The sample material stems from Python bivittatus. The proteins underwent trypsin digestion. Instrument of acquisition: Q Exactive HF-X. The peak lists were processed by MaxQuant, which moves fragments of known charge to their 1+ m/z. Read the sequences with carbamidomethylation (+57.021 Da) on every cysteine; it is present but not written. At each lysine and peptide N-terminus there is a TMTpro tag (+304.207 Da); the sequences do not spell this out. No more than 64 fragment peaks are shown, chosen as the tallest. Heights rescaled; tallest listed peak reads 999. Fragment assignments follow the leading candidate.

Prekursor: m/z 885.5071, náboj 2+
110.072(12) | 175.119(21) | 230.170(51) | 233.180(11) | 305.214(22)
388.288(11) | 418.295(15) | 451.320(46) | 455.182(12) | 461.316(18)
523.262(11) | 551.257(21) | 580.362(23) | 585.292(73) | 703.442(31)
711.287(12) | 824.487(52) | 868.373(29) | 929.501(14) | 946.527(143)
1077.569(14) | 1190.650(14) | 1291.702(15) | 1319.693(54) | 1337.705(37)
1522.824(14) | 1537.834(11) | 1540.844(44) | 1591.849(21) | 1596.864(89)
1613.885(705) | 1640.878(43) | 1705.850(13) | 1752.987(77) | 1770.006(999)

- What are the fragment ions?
  305.214 is whole tag, 451.320 is y1, 461.316 is b1, 580.362 is y2, 703.442 is b3, 824.487 is y4, 929.501 is b5-NH3, 946.527 is b5, 1077.569 is b6, 1190.650 is b7, 1291.702 is a8, 1319.693 is b8, 1770.006 is p

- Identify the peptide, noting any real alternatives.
  RIEQDMIEK (99%)

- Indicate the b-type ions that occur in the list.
  b1, b3, b5, b6, b7 and b8.